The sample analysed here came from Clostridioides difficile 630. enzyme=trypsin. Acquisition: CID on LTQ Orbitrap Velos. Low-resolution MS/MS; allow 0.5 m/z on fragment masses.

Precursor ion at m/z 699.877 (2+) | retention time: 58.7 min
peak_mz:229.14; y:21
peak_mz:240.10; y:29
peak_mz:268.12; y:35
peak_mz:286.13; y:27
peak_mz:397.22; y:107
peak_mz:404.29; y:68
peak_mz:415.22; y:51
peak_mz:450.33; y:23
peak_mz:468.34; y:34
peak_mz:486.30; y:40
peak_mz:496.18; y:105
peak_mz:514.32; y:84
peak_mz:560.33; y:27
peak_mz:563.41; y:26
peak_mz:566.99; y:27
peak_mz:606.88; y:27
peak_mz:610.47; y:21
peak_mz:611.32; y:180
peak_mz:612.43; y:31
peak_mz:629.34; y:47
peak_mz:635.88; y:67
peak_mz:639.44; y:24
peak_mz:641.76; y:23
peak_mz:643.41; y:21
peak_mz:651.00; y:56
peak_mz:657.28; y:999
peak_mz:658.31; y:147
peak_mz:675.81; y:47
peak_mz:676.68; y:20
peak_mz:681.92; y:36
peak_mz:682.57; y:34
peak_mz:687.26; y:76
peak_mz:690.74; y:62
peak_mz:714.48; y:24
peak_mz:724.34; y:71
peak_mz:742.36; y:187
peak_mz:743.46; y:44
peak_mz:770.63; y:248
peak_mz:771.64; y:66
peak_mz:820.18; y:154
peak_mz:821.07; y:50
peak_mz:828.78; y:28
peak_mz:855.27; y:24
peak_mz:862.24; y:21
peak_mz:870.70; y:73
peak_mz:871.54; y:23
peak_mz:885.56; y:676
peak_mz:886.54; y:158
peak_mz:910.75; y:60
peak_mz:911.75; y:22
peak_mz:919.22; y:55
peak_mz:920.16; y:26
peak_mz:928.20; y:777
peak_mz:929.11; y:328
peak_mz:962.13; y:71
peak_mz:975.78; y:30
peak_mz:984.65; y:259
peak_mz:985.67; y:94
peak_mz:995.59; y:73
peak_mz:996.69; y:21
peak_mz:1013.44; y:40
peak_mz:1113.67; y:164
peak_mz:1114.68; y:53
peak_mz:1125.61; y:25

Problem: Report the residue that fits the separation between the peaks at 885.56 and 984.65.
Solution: The gap is 99.09, which matches valine (V), residue mass 99.07.

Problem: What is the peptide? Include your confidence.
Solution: EGVEVDLPGVGTVK
Assignment confidence: secure
Alternative assignments: none close

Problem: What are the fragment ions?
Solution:
y4	404.29
y6	560.33
y7	657.28
y8	770.63
y9	885.56
y10	984.65
y11	1113.67
y12^2	606.88
b3	286.13
b4	415.22
b5	514.32
b6	629.34
b7	742.36
b10	995.59
y2-17	229.14
y7-18	639.44
b3-18	268.12
b4-18	397.22
b5-18	496.18
b6-18	611.32
b7-18	724.34
a12	1125.61
b6-18 iso1	612.43
y7 iso1	658.31
b7 iso1	743.46
y8 iso1	771.64
y9 iso1	886.54
y10 iso1	985.67
b10 iso1	996.69
y11 iso1	1114.68

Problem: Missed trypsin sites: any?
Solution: Missed sites: 0.

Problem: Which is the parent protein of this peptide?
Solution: Proline racemase (CD630_32370, Q17ZY4), residues 152 to 165.

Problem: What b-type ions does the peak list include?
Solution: b3, b4, b5, b6, b7 and b10.

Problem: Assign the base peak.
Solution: m/z 657.28 is assigned as y7, that is, the last 7 residues (PGVGTVK), charge 1+.